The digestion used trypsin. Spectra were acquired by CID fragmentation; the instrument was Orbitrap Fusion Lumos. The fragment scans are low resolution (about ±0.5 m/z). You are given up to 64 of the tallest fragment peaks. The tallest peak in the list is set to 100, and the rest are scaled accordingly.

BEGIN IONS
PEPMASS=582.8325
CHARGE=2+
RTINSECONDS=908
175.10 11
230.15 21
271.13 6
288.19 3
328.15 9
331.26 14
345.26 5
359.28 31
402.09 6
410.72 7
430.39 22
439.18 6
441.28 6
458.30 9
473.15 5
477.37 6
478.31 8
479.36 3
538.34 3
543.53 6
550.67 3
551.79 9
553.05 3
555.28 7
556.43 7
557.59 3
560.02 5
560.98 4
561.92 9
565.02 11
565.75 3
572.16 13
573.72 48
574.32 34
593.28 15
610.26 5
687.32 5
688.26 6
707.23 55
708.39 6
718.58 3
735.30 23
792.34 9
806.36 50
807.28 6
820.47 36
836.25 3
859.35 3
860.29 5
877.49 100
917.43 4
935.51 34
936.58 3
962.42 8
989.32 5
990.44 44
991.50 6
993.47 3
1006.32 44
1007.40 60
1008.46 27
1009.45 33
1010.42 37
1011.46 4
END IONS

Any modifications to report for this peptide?
The answer is yes: a TMT 6/10/11-plex tag on the N-terminus.

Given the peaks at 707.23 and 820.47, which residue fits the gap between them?
Peak-to-peak difference 113.24; matches leucine or isoleucine (L/I), residue mass 113.08.

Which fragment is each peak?
175.10 -> y1; 230.15 -> y4++; 271.13 -> y2-NH3; 288.19 -> y2; 328.15 -> y3-NH3; 331.26 -> a1; 345.26 -> y3; 359.28 -> b1; 402.09 -> a2; 430.39 -> b2; 441.28 -> y4-NH3; 458.30 -> y4; 555.28 -> y5-NH3; 572.16 -> y5; 573.72 -> precursor-H2O++; 593.28 -> b3; 707.23 -> b4; 708.39 -> b4 13C; 735.30 -> y6; 792.34 -> a5; 806.36 -> y7; 807.28 -> y7 13C; 820.47 -> b5; 859.35 -> b6-H2O; 860.29 -> b6-NH3; 877.49 -> b6; 990.44 -> b7; 991.50 -> b7 13C

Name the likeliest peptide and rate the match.
[TMT6plex]-EAYNLGIR
Match confidence: confident, 99%